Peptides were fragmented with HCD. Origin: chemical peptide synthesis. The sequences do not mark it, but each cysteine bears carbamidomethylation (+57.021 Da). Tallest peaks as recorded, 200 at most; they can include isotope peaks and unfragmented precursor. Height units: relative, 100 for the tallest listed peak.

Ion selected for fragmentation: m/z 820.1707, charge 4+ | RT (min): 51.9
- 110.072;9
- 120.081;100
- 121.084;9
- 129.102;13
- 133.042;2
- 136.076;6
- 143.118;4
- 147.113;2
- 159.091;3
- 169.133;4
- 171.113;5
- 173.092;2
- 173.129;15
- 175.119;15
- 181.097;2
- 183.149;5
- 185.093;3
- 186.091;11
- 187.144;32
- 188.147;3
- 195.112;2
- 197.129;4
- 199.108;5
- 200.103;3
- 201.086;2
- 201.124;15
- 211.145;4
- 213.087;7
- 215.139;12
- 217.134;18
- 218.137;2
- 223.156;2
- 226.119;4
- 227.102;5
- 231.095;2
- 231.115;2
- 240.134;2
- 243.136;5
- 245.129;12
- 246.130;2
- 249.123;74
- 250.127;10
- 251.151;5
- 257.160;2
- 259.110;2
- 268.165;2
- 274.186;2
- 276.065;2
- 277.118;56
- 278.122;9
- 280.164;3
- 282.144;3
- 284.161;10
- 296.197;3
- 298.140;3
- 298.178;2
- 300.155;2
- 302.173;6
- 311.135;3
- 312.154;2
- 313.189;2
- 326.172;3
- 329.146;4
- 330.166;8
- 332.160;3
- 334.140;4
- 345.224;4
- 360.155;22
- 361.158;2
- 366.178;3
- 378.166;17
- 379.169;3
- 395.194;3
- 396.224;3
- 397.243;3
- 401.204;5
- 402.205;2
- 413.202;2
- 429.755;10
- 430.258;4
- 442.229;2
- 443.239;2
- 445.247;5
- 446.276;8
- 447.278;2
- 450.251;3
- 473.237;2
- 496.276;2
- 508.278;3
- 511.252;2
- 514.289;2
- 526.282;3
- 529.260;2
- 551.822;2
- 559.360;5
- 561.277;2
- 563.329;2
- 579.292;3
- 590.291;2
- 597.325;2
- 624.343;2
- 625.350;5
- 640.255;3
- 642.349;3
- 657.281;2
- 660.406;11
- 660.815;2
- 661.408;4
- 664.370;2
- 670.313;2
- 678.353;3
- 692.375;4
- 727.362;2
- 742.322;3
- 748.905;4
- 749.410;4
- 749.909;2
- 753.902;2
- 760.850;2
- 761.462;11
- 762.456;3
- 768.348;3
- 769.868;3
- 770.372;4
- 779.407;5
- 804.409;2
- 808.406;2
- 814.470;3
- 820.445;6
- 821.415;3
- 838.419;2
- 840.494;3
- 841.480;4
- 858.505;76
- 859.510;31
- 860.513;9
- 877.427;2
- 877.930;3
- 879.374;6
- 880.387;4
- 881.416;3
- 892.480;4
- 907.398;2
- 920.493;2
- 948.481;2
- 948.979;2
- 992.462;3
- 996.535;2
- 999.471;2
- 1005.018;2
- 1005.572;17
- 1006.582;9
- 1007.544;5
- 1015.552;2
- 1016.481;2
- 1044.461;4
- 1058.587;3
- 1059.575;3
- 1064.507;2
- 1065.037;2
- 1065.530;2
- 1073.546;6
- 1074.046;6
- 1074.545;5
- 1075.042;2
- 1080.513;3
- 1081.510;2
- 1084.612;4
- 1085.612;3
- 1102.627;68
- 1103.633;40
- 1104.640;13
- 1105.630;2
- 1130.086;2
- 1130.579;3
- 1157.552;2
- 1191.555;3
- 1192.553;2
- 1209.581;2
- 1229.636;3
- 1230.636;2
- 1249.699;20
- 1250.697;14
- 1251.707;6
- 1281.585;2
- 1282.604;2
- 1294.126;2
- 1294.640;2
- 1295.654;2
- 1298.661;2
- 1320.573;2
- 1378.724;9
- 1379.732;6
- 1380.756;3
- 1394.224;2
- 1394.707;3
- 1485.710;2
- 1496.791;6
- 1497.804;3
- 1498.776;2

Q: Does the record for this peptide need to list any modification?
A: None.

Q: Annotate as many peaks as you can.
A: imm H = 110.072; imm F = 120.081; imm F 13C = 121.084; imm C(cam) = 133.042; int. AV-CO = 143.118; int. AV = 171.113; int. TA = 173.092; int. LS-CO = 173.129; y_1 = 175.119; int. PT-H2O = 181.097; int. TL-CO = 187.144; int. TL-CO 13C = 188.147; int. TL-H2O = 197.129; int. PT = 199.108; int. AQ = 200.103; int. EA = 201.086; int. LS = 201.124; int. TL = 215.139; int. FP-CO = 217.134; int. FP-CO 13C = 218.137; int. LH-CO = 223.156; int. LE = 243.136; int. FP = 245.129; int. FP 13C = 246.130; a_2 = 249.123; a_2 13C = 250.127; int. LH = 251.151; y_2-NH3 = 257.160; b_2-H2O = 259.110; y_2 = 274.186; int. DC = 276.065; b_2 = 277.118; b_2 13C = 278.122; int. PTT-H2O = 282.144; int. TLS-H2O = 284.161; int. PTT = 300.155; int. TLS = 302.173; int. EAQ-H2O = 311.135; int. SLE-H2O = 312.154; int. AQL = 313.189; int. EAQ = 329.146; int. SLE = 330.166; y_3 = 345.224; b_3-H2O = 360.155; b_3-H2O 13C = 361.158; int. HLD = 366.178; b_3 = 378.166; b_3 13C = 379.169; int. SLEA = 401.204; int. SLEA 13C = 402.205; y_8(2+) = 429.755; y_8(2+) 13C = 430.258; int. LEAQ = 442.229; y_4 = 446.276; y_4 13C = 447.278; b_4-H2O = 473.237; int. PTTIT = 514.289; y_10(2+) = 551.822; y_5 = 559.360; y_11(2+) = 625.350; y_6 = 660.406; y_6 13C = 661.408; y_7 = 761.462; y_8-H2O = 840.494; y_8-NH3 = 841.480; y_8 = 858.505; y_8 13C = 859.510; y_8 13C2 = 860.513; y_16(2+) = 948.481; y_16(2+) 13C = 948.979; y_17(2+) = 1005.018; y_9 = 1005.572; y_9 13C = 1006.582; y_18-NH3(2+) = 1065.037; y_18-NH3(2+) 13C = 1065.530; y_18(2+) = 1073.546; y_18(2+) 13C = 1074.046; y_18(2+) 13C2 = 1074.545; y_18(2+) 13C3 = 1075.042; y_10-H2O = 1084.612; y_10-H2O 13C = 1085.612; y_10 = 1102.627; y_10 13C = 1103.633; y_10 13C2 = 1104.640; y_19(2+) = 1130.086; y_19(2+) 13C = 1130.579; y_21(2+) = 1229.636; y_11 = 1249.699; y_11 13C = 1250.697; y_11 13C2 = 1251.707; y_12 = 1378.724; y_12 13C = 1379.732; y_24(2+) = 1394.224

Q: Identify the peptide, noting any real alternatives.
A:
1) FETLSLEAQLHLDCNKEFPFPTTITAVR: near certain

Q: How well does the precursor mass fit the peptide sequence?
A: A theoretical m/z of 820.1695 puts the error at +1.5 ppm.

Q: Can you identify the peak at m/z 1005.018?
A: m/z 1005.018 is due to y_17(2+), that is, the last 17 residues (LDCNKEFPFPTTITAVR), charge 2+.

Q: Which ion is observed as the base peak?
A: m/z 120.081, ion imm F, the immonium ion of phenylalanine.

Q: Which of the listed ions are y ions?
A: y1, y2, y3, y4, y5, y6, y7, y8, y9, y10, y11, y12, y16, y17, y18, y19, y21 and y24.